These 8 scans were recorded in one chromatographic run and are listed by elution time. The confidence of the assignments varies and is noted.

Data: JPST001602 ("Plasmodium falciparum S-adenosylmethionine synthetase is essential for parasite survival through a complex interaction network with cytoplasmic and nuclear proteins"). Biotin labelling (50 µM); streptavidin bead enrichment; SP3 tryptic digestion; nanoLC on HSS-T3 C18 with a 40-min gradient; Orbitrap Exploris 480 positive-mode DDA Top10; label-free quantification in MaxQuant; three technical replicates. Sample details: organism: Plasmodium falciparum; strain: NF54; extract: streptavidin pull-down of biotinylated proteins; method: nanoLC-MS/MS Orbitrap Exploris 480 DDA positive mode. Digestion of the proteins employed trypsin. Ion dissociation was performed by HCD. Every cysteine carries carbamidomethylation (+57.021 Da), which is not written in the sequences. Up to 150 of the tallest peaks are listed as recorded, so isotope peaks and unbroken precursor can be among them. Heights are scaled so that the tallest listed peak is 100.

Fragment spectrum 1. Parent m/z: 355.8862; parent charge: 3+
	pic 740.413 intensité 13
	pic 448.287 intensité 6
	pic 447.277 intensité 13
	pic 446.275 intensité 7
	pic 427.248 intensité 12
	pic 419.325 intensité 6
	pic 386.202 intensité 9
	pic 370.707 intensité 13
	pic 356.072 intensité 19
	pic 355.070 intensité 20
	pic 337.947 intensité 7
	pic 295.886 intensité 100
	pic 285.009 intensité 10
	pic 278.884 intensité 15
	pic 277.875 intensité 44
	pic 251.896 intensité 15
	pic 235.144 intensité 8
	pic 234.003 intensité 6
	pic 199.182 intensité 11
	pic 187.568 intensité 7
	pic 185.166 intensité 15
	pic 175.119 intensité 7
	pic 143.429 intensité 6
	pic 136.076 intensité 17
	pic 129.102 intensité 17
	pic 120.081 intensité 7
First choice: IVLHSLDLR
Match confidence: low, 55%
Other contenders: other [low, 45%]
Fragment ions:
175.12 → y(1)
185.17 → a(2)
370.71 → y(6)++
386.20 → y(3)-NH3
427.25 → y(7)++
446.28 → b(8)++
740.41 → y(6)

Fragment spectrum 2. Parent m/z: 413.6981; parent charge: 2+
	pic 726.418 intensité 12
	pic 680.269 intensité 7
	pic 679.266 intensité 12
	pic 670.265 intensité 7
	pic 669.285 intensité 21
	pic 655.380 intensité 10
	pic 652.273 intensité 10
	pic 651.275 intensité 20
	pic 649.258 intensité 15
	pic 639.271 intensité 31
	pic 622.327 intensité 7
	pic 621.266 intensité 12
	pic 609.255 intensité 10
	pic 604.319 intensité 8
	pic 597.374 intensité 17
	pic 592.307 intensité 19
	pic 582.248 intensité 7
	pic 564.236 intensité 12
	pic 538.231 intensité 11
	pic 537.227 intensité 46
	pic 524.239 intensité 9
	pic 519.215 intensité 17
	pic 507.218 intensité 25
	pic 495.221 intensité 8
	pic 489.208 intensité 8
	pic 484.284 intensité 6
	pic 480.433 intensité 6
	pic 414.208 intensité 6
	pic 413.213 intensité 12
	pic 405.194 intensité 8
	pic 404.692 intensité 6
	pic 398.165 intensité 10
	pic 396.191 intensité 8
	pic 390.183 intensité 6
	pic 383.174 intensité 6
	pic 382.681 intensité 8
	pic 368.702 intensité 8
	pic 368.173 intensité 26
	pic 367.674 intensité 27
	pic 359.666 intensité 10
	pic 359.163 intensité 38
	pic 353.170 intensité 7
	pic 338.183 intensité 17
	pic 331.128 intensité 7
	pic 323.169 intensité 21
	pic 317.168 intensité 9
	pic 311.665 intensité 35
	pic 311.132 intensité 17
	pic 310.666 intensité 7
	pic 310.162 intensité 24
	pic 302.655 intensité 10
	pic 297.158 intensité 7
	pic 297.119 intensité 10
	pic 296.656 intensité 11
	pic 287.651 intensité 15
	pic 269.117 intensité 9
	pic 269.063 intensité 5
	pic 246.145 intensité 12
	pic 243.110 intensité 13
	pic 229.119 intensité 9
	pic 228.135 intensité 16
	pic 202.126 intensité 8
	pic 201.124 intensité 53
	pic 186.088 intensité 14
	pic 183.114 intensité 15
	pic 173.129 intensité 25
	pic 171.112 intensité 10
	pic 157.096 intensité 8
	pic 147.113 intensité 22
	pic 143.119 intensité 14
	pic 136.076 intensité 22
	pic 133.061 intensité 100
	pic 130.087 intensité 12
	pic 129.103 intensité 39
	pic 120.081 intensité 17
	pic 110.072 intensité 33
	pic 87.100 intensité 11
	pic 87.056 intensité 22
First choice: none found

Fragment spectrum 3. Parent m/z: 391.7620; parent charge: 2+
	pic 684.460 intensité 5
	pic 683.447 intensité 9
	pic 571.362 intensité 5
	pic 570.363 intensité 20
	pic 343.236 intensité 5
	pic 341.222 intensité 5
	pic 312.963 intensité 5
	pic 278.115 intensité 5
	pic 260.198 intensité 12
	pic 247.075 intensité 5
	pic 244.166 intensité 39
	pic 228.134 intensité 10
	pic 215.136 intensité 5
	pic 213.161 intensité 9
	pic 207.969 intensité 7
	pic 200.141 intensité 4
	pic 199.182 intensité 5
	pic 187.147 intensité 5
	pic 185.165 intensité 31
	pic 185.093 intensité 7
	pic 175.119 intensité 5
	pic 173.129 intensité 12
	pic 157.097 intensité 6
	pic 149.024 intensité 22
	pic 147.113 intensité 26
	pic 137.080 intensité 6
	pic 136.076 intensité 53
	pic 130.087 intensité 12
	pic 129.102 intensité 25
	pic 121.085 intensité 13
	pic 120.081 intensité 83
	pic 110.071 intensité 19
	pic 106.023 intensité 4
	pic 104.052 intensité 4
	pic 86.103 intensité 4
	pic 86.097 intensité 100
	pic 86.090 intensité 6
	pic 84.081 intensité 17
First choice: VLLNVPK
Match confidence: fairly high, 85%
Other contenders: other [very low, 15%]
Fragment ions:
84.08 → imm(K-NH3)
86.10 → imm(L/I)
129.10 → y(1)-H2O
130.09 → y(1)-NH3
147.11 → y(1)
185.17 → a(2)
200.14 → internal LN-CO
213.16 → b(2)
228.13 → internal LN
244.17 → y(2)
341.22 → internal LLN
343.24 → y(3)
570.36 → y(5)
571.36 → y(5) iso1
683.45 → y(6)

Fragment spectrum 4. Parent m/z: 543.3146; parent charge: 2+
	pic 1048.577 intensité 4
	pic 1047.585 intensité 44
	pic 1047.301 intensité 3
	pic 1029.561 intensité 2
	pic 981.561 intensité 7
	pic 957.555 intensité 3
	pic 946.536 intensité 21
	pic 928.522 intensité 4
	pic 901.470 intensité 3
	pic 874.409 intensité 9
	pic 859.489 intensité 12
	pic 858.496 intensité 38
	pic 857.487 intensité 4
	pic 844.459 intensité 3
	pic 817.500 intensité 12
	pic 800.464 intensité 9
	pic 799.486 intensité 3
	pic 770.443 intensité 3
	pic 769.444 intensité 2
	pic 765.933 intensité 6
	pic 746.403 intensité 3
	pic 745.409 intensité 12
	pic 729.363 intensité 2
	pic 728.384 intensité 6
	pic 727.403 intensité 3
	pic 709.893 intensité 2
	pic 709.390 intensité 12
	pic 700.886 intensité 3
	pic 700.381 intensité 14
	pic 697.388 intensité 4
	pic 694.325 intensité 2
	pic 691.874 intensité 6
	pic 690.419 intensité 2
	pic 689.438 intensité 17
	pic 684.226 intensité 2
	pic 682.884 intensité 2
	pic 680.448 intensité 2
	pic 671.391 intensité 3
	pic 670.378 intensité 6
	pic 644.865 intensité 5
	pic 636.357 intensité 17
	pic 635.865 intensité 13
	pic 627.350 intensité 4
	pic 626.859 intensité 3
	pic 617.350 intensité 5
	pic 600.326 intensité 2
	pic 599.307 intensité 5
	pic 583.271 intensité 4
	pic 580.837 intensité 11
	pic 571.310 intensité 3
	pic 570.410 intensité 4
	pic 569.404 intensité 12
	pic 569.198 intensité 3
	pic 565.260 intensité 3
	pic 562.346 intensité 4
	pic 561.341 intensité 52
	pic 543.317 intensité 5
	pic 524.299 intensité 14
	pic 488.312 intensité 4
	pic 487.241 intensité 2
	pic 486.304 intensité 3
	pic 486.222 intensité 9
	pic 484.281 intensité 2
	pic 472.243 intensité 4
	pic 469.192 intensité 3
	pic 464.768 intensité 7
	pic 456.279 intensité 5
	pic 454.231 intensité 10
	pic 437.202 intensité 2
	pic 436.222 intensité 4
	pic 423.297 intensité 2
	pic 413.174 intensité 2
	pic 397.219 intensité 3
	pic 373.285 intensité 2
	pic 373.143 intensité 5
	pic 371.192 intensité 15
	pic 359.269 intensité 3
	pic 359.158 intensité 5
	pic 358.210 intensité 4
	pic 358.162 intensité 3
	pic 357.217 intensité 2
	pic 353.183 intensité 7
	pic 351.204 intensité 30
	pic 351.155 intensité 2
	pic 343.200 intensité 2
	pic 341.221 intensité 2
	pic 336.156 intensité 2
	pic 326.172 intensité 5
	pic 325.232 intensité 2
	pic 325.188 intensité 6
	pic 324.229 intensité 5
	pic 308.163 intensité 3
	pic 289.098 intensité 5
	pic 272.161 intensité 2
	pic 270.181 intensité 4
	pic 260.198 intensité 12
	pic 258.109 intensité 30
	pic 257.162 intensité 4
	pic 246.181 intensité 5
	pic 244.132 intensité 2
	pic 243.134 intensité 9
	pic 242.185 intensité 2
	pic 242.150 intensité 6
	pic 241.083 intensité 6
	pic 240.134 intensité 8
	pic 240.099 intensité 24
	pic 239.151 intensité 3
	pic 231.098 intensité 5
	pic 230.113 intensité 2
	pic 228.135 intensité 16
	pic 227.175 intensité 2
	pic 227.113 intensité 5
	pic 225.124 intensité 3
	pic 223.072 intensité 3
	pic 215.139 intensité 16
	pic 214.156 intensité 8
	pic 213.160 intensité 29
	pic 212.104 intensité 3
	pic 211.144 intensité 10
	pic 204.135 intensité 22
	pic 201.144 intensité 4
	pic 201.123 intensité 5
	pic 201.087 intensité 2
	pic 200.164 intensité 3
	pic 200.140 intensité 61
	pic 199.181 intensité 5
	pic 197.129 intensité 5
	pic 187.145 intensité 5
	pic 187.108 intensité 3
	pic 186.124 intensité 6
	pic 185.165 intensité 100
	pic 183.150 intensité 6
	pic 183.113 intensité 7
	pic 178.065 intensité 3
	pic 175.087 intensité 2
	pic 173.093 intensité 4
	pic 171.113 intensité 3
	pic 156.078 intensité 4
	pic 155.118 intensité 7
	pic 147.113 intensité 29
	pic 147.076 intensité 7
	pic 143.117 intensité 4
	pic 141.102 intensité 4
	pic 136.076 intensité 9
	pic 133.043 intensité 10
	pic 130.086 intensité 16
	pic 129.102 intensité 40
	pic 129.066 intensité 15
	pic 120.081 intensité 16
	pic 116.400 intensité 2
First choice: NIIQEDIIK
Match confidence: fairly high, 95%
Fragment ions:
129.10 → y(1)-H2O
130.09 → y(1)-NH3
147.11 → y(1)
200.14 → a(2)
228.14 → b(2)
242.19 → y(2)-H2O
260.20 → y(2)
341.22 → b(3)
373.29 → y(3)
488.31 → y(4)
543.32 → precursor++
600.33 → y(5)-NH3
617.35 → y(5)
727.40 → y(6)-H2O
728.38 → y(6)-NH3
745.41 → y(6)
858.50 → y(7)
Apparently also in the isolation window: VLEQLTEQKPIFGK, 3+, precursor 543.98. Ions: y(2) 204.14, b(2) 213.16, y(3) 351.20, y(5) 561.34, y(6) 689.44, y(7) 817.50, y(8) 946.54, y(9) 1047.59

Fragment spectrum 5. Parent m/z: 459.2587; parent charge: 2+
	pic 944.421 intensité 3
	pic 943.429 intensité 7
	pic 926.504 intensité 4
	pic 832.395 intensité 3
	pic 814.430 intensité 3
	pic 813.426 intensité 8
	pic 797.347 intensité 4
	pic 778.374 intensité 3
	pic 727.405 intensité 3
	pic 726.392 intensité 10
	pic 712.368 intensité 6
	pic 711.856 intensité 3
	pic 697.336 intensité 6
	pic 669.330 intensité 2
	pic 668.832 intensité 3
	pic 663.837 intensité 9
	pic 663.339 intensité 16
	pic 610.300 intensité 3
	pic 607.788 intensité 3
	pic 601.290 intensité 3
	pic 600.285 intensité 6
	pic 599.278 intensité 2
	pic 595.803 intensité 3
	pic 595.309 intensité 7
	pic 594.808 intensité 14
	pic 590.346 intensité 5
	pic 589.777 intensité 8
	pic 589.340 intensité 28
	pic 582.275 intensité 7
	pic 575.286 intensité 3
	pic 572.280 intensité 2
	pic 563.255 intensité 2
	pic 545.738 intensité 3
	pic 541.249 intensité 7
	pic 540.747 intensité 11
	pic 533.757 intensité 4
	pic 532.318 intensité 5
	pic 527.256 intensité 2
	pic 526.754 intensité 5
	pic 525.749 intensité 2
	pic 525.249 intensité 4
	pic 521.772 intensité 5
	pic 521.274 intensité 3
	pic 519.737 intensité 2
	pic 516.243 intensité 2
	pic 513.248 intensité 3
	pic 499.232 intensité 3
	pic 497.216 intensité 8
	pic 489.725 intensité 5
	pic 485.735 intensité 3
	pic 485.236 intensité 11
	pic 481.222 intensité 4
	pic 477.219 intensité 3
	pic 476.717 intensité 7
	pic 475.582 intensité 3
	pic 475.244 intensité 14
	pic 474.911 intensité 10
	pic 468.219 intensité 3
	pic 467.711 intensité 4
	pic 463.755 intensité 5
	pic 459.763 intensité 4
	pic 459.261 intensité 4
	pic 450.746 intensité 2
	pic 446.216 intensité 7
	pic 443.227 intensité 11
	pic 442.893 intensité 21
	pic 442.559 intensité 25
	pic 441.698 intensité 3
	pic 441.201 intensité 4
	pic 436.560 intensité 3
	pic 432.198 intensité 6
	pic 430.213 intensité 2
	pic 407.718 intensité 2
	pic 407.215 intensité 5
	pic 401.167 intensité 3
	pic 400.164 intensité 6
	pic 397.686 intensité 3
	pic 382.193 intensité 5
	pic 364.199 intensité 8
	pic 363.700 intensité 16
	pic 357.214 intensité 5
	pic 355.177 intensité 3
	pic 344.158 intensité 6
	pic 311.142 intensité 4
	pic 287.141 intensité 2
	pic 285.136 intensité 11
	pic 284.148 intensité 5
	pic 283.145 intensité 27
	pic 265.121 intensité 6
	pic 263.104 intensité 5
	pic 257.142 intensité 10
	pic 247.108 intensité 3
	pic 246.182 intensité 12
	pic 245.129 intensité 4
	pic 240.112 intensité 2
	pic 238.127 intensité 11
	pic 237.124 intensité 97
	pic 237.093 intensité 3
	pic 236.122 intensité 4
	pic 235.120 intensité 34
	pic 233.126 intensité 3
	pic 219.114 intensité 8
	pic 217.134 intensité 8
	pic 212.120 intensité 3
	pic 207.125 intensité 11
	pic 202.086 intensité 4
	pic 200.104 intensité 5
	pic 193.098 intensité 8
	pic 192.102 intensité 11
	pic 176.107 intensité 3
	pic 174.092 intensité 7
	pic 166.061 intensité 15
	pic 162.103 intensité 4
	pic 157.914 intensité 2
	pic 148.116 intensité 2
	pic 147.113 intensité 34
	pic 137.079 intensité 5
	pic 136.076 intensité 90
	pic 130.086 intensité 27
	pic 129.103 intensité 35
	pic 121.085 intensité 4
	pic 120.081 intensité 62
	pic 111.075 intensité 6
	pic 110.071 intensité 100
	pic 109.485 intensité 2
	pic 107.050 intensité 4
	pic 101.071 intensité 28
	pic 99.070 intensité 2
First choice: no confident match

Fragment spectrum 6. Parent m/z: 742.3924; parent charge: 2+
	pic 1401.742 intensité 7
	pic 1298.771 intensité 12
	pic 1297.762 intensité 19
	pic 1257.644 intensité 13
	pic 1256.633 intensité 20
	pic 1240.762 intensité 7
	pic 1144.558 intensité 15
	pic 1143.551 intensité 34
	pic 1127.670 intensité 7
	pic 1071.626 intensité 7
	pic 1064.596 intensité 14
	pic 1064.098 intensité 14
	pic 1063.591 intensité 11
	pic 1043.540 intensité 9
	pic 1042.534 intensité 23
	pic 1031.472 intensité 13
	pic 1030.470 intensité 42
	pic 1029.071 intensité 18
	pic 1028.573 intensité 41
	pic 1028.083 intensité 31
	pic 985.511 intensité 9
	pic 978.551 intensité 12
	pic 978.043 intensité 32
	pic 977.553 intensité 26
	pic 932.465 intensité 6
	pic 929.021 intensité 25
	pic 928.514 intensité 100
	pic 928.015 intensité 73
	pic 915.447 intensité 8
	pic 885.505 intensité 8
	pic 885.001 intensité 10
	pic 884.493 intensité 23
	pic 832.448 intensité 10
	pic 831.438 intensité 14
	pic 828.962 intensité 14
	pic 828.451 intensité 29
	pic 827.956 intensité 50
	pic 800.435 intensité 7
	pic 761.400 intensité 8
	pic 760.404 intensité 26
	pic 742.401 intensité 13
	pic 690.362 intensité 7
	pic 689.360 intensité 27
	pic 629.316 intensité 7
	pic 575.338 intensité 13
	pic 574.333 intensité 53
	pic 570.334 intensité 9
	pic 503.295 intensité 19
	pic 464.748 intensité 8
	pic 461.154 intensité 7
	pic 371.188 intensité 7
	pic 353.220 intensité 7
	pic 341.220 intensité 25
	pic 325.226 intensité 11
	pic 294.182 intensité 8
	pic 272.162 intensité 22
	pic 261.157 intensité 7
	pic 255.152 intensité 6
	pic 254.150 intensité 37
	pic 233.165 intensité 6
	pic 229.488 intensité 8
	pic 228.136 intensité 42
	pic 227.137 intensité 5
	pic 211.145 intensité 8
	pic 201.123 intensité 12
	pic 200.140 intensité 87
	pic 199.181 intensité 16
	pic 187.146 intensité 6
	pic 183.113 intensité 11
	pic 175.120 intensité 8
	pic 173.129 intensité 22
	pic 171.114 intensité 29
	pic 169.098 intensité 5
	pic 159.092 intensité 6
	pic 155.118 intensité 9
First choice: no peptide assigned

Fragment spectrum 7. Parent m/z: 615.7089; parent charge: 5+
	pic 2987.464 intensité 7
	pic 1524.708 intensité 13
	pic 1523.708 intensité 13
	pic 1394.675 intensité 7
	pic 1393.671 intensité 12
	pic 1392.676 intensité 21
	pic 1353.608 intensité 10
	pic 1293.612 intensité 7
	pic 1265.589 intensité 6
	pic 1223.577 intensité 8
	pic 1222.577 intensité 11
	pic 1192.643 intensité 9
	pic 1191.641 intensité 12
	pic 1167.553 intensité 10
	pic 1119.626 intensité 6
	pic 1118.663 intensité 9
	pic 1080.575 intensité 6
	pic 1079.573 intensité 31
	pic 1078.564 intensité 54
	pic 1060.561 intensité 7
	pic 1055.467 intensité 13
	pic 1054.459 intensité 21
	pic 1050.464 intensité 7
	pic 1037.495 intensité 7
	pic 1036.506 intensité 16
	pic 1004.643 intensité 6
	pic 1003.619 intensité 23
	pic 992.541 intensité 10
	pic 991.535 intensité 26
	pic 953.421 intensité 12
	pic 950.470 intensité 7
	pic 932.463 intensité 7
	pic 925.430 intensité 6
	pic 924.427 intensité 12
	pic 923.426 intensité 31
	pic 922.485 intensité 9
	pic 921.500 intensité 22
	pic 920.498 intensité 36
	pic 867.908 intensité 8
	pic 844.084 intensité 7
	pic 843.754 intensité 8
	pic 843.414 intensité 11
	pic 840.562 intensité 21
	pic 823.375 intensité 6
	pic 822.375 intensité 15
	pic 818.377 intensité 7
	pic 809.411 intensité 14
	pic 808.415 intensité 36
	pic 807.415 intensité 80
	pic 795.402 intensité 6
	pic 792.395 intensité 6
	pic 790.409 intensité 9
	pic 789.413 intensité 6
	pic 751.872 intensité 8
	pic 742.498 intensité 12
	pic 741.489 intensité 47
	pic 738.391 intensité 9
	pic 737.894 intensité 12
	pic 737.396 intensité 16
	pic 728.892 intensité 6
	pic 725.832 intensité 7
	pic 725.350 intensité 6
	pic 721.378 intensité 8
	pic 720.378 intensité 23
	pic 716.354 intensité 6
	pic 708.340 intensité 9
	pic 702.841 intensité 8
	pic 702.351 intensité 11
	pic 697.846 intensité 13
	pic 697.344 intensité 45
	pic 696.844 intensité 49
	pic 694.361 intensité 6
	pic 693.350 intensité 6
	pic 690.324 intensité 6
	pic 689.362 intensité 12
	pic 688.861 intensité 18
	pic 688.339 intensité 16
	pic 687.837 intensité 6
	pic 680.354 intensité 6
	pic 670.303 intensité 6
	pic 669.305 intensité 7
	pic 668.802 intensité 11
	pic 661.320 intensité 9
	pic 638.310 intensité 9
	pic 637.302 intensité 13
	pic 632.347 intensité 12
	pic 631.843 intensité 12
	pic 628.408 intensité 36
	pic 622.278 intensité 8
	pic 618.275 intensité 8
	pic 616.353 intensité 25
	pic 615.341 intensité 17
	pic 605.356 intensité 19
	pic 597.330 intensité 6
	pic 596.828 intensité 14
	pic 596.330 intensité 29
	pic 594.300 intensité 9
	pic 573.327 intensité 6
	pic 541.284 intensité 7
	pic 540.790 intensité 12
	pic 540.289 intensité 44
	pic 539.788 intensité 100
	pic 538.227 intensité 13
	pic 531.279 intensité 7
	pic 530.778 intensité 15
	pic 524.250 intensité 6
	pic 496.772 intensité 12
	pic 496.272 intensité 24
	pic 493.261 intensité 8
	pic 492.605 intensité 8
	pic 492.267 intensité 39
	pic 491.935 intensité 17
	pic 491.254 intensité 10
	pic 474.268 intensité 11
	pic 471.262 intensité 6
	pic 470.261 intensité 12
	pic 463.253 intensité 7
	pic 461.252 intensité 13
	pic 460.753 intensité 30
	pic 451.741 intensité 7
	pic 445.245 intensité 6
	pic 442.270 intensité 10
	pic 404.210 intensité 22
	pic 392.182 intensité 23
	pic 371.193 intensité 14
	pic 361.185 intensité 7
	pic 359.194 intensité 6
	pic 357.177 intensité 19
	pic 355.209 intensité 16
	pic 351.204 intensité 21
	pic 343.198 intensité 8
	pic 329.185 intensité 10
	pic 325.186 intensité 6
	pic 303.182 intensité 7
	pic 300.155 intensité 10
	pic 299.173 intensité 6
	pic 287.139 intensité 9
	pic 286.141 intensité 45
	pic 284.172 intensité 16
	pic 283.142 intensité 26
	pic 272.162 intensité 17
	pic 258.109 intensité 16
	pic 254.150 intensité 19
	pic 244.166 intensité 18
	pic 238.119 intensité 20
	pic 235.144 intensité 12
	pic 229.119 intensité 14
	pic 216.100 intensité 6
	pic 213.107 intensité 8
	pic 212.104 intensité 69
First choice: no confident match

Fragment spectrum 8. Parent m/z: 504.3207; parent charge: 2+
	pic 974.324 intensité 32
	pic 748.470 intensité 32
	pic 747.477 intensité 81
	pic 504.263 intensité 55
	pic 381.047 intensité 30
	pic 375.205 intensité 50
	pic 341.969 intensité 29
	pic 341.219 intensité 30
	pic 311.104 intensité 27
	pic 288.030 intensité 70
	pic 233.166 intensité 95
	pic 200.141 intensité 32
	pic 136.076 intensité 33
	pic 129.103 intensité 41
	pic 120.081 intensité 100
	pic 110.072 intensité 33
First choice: FIIFILNK
Match confidence: low, 45%
Other contenders: other [low, 55%]
Fragment ions:
120.08 → imm(F)
129.10 → y(1)-H2O
233.17 → a(2)
341.22 → internal ILN
747.48 → b(6)